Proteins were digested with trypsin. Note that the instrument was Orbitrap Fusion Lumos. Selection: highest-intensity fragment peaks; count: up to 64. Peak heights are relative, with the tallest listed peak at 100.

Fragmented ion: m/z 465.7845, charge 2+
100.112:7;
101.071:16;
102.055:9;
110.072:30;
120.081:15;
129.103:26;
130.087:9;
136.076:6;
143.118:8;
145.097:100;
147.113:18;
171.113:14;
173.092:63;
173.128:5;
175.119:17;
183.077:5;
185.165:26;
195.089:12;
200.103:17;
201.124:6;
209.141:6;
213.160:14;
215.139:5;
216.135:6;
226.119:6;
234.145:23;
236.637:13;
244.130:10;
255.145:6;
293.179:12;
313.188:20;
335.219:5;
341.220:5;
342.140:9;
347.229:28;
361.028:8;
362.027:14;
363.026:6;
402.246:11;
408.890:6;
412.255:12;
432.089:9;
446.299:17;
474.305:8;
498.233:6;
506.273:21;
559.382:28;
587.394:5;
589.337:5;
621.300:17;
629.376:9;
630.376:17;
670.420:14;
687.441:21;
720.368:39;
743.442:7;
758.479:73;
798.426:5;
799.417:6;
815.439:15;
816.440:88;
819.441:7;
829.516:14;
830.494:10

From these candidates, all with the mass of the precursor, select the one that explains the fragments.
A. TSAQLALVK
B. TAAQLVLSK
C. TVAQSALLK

It's B: TAAQLVLSK. Matches among the b and y ions: 2 for A, 10 for B and 3 for C.

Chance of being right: 99%
Assigned peaks:
immonium Q 101.071
y1-18 129.103
y1-17 130.087
a2 145.097
y1 147.113
b2 173.092
internal-LS-28 173.128
internal-AQ 200.103
internal-LS 201.124
y4-17(2+) 215.139
a3 216.135
b3-18 226.119
y2 234.145
b3 244.130
internal-AQL 313.188
y6-18(2+) 335.219
internal-QLV 341.220
y3 347.229
internal-AQLV 412.255
y4 446.299
y5 559.382
y6-17 670.420
y6 687.441
y7 758.479
y8 829.516
Likely interfering peptide: IVVDAYPR [z=2] - y1 175.119, b2 213.160, y4 506.273, y5 621.300, y6 720.368, y7 819.441